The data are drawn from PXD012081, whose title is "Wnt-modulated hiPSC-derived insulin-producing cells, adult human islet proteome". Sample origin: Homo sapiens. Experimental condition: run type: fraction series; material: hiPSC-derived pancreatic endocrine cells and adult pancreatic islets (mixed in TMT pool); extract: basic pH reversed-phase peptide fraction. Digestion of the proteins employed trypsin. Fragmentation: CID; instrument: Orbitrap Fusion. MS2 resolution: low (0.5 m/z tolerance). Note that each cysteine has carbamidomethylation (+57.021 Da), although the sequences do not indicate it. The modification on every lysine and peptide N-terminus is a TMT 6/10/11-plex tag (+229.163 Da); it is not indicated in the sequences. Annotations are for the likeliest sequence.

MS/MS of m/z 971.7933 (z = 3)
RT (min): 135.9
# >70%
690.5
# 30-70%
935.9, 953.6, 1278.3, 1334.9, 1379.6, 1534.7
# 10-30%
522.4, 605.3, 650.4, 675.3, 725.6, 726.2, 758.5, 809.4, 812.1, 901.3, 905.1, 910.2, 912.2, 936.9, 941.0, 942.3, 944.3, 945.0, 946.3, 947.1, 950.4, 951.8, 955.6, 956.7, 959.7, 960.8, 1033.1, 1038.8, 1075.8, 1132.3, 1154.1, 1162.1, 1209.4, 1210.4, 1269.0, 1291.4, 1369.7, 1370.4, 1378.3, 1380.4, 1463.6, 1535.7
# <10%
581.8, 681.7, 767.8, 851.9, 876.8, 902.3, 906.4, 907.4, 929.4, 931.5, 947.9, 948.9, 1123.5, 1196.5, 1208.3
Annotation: {"522.4": "y(4)", "650.4": "y(5) +Q", "1379.6": "y(11)", "690.5": "y(11)^2+", "726.2": "y(12)^2+ +A", "812.1": "y(14)^2+ +GD", "876.8": "y(15)^2+ +E", "941.0": "y(16)^2+ +E", "675.3": "b(5)", "1463.6": "b(12)", "1534.7": "b(13) +A", "767.8": "b(13)^2+", "945.0": "b(16)^2+ +PQE", "1196.5": "b(20)^2+", "1278.3": "b(21)^2+ +Y", "1334.9": "b(22)^2+ +I", "1370.4": "b(23)^2+ +A", "935.9": "b(16)-H2O^2+", "1380.4": "y(11) iso1", "1535.7": "b(13) iso1"}
Match: AASESTEQEEGDAPQEDFIQYIAR (fairly high)
Precursor error: +2.3 ppm
Intensity explained: 48%
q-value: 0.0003
Protein: Voltage-dependent calcium channel beta subunit-associated regulatory protein (CBARP, Q8N350)
Observed mass: 2912.358 Da
Order not shown by the fragments: A1-S5, T6-Q8, G11-D12, P14-E16, D17-I19